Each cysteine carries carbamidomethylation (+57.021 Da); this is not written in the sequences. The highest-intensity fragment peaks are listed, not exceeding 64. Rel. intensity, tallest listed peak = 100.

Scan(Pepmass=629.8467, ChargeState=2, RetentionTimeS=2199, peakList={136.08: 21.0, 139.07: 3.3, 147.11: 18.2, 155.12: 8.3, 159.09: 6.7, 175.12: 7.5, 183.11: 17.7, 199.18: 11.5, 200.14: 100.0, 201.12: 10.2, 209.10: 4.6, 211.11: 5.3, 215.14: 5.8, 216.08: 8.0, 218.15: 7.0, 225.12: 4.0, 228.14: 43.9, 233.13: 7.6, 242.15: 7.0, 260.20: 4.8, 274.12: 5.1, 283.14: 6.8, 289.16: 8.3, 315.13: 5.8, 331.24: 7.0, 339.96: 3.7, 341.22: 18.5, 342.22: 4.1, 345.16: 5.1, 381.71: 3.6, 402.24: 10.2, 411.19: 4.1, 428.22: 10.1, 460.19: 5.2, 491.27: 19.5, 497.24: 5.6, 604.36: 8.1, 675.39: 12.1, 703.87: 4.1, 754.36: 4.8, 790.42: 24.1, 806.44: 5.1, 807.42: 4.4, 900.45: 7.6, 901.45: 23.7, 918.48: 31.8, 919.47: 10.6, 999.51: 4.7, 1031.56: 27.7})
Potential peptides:
1) NLIQDAICLAK: confident, 99%
Explained intensity: 68%
Cleavages seen: 9 of 10
Stretches of unproven order: N1-L2
Annotated peaks:
m/z 200.14: a2
m/z 228.14: b2
m/z 918.48: y8
m/z 1031.56: y9
m/z 790.42: y7
m/z 901.45: y8-NH3
m/z 491.27: y4
m/z 341.22: b3
m/z 147.11: y1
m/z 675.39: y6
m/z 201.12: y2-NH3
m/z 428.22: IQDA internal
m/z 604.36: y5
m/z 900.45: y8-H2O
m/z 242.15: IQ internal
m/z 331.24: y3
m/z 218.15: y2
m/z 315.13: QDA internal
m/z 211.11: b2-NH3
m/z 460.19: DAIC internal
m/z 345.16: AIC internal
m/z 274.12: IC internal

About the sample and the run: Sample conditions: organism: Plasmodium falciparum; strain: NF54; extract: streptavidin pull-down of biotinylated proteins; method: nanoLC-MS/MS Orbitrap Exploris 480 DDA positive mode. Cleavage enzyme: trypsin. The spectra were recorded with HCD fragmentation.